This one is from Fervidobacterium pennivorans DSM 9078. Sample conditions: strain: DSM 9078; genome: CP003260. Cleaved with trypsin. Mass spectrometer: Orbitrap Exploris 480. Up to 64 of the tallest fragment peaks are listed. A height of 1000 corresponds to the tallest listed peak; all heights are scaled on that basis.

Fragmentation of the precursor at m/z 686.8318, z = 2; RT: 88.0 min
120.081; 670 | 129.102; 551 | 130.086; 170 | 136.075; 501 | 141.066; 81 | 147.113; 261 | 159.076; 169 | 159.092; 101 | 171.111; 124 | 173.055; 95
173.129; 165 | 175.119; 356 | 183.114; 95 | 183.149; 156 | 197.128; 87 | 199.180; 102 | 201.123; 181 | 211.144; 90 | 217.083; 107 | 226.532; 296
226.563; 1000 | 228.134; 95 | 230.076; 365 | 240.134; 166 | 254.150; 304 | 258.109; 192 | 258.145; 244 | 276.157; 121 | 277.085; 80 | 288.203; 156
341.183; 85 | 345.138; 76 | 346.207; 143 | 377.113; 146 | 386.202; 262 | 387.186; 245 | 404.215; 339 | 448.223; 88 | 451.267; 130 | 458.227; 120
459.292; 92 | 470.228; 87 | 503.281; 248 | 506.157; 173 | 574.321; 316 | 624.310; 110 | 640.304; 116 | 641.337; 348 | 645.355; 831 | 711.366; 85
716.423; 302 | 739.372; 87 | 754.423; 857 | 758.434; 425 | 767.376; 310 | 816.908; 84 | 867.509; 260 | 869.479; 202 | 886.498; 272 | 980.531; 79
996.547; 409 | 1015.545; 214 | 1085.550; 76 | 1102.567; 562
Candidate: DGGM[Oxidation]EIIW[Trp->Kynurenin]YLR, 90%
Modified residues: oxidation on M4 and oxidation to kynurenine on W8 | Chemical formula: C61H93N15O19S | Precursor mass error: -0.2 ppm | Bonds covered: 9 of 10 | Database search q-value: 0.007
Marked peaks: 136.075 -> immonium Y; 159.092 -> immonium W; 173.055 -> b2; 175.119 -> y1; 230.076 -> b3; 288.203 -> y2; 377.113 -> b4; 451.267 -> y3; 506.157 -> b5; 624.310 -> y4-NH3; 641.337 -> y4; 754.423 -> y5; 867.509 -> y6; 996.547 -> y7